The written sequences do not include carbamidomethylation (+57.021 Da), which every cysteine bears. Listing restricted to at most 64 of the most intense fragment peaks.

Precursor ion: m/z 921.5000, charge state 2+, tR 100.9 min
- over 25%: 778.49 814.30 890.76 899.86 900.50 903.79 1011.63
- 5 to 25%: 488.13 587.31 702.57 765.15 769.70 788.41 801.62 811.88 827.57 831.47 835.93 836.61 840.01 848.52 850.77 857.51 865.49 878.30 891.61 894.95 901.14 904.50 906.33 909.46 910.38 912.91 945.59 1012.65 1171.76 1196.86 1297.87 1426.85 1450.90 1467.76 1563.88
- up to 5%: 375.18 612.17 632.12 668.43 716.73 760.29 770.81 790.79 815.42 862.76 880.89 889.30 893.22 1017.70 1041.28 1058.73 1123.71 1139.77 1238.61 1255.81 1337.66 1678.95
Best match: [Carbamyl]-KDEETGKPLVDVILDK, 0.45; or K[Carbamyl]DEETGKPLVDVILDK, 0.40
Source protein: 6-phosphogluconate dehydrogenase, NADP(+)-dependent, decarboxylating (gndA, P80859)
Peak assignments, assuming the first:
ion	m/z
y3	375.18
y5	587.31
y6	702.57
y14^2	778.49
y7	801.62
b7-NH3	814.30
b7-NH3+i	815.42
b7	831.47
y15^2	835.93
b15^2	848.52
a8	900.50
y9	1011.63
y9+i	1012.65
b10-NH3	1123.71
y10	1139.77
y11	1196.86
b11-NH3	1238.61
b11	1255.81
y12	1297.87
b12-NH3	1337.66
y13	1426.85
b13-NH3	1450.90
b13	1467.76
b14-NH3	1563.88
b15-NH3	1678.95

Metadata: Species: Bacillus subtilis subsp. subtilis str. 168. Recorded for this sample: strain: 168 trp+; material: cells; extract: Lys-C digest; method: LTQ Orbitrap Elite, CID. Peptide fragmentation: CID. Fragment tolerance: 0.5 m/z.